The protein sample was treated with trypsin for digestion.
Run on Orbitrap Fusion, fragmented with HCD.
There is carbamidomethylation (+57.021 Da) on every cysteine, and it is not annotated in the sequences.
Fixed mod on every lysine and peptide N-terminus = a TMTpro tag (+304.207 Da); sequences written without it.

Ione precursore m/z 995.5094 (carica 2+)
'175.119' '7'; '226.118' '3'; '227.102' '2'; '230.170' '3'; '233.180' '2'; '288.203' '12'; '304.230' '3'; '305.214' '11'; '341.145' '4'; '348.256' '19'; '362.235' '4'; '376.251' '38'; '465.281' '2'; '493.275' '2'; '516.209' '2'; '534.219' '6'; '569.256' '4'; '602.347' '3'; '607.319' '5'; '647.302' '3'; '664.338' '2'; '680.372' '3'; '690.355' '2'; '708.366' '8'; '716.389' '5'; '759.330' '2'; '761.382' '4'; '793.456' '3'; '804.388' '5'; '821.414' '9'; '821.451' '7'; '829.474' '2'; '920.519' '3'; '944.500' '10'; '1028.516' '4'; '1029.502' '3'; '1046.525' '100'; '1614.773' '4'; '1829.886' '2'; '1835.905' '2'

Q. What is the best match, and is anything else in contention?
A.
#1 APENIDPQPGSYEIR (0.99)

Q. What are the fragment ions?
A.
y_1 175.119
internal-PQ 226.118
internal-PE 227.102
y_2 288.203
cleaved tag 305.214
internal-PEN 341.145
a_1 348.256
b_1 376.251
internal-PGSYE 534.219
internal-PENID 569.256
b_3 602.347
internal-PGSYEI 647.302
b_4 716.389
y_7-NH3 804.388
y_7 821.414
b_5 829.474
b_6 944.500
y_9-H2O 1028.516
y_9-NH3 1029.502
y_9 1046.525
y_14 1614.773

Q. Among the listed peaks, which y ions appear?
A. y1, y2, y7, y9 and y14.

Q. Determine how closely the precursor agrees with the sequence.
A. The m/z should be 995.5137 in theory, so the error is -4.3 ppm.